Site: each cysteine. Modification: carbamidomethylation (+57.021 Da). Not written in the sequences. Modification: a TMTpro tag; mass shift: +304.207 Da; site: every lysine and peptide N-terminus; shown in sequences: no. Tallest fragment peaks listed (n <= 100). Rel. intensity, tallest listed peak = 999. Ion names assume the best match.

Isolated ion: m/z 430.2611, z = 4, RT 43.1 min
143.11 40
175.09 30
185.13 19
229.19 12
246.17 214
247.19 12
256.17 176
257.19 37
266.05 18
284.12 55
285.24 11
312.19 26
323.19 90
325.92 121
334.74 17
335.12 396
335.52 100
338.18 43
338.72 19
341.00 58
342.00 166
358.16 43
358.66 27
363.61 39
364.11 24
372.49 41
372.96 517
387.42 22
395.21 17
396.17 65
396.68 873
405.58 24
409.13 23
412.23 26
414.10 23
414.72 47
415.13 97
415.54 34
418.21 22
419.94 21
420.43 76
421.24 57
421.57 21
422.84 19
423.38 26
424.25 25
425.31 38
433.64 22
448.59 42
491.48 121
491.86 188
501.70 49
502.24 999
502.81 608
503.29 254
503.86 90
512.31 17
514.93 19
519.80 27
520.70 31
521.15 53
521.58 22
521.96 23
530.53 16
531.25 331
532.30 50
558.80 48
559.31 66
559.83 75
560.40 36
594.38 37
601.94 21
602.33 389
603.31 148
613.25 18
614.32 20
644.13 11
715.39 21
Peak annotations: {"175.09": "y1+", "246.17": "y2+", "396.68": "b5+++", "415.13": "y4-NH3+", "491.48": "y9++", "502.24": "b3++", "531.25": "y5+", "532.30": "y5+ M+1", "602.33": "y6+", "603.31": "y6+ M+1", "715.39": "y7+"}
Best candidate: KEHIAVGEAR
Est. probability: 99%
Precursor error: +1.2 ppm | Matched intensity: 42% | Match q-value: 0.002 | Source protein: Small ribosomal subunit protein uS2 (rpsB, A0A291QG86) | Location: 169-178 | Residues the ladder does not order: E2-H3, V6-E8

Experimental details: Sample origin: Streptomyces formicae. Sample conditions: material: whole-cell biomass; medium: SFM agar; time: 5 days growth. The proteins underwent trypsin digestion. Setup: Orbitrap Eclipse, CID. Fragment tolerance: 0.5 m/z.